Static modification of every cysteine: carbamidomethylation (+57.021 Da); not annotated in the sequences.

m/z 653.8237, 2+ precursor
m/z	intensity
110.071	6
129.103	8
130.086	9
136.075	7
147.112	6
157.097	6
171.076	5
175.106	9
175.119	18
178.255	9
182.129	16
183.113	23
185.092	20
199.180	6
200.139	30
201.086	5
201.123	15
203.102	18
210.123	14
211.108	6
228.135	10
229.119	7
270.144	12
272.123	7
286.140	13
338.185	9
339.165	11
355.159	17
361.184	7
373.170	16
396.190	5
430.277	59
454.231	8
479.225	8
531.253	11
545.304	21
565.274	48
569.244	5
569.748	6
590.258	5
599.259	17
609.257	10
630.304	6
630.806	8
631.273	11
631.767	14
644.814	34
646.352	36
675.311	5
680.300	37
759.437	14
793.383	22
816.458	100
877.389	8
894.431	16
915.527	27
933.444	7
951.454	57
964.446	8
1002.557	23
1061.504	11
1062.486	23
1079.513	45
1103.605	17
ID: QVQGTIN[Deamidated]GFGER
Conf.: very high
Runners-up: nothing close
Mods: deamidation on N7 | Monoisotopic mass: 1305.6313 Da | Backbone bonds with an ion: 8 of 11 | Measured neutral mass: 1305.633 Da | Residues whose order the peaks leave open: Q1-V2, G8-F9, G10-E11
Marked peaks:
110.071	6	?
129.103	8	?
130.086	9	?
136.075	7	?
147.112	6	?
157.097	6	?
171.076	5	?
175.106	9	?
175.119	18	y_1
178.255	9	?
182.129	16	?
183.113	23	?
185.092	20	?
199.180	6	?
200.139	30	a_2
201.086	5	?
201.123	15	?
203.102	18	?
210.123	14	b_2-H2O
211.108	6	b_2-NH3
228.135	10	b_2
229.119	7	?
270.144	12	?
272.123	7	?
286.140	13	int IN[Deamidated]G
338.185	9	b_3-H2O
339.165	11	b_3-NH3
355.159	17	?
361.184	7	y_3
373.170	16	?
396.190	5	b_4-NH3
430.277	59	?
454.231	8	?
479.225	8	?
531.253	11	y_10-H2O²⁺
545.304	21	?
565.274	48	y_5
569.244	5	?
569.748	6	?
590.258	5	?
599.259	17	?
609.257	10	?
630.304	6	?
630.806	8	?
631.273	11	?
631.767	14	?
644.814	34	precursor-H2O²⁺
646.352	36	?
675.311	5	?
680.300	37	y_6
759.437	14	?
793.383	22	y_7
816.458	100	?
877.389	8	?
894.431	16	y_8
915.527	27	?
933.444	7	y_9-H2O
951.454	57	y_9
964.446	8	?
1002.557	23	?
1061.504	11	y_10-H2O
1062.486	23	y_10-NH3
1079.513	45	y_10
1103.605	17	?

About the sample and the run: This sample is of Moorella thermoacetica ATCC 39073 origin. Sample details: strain: ATCC 39073. Proteins were digested with trypsin. Spectra were recorded on Orbitrap Fusion Lumos using HCD fragmentation.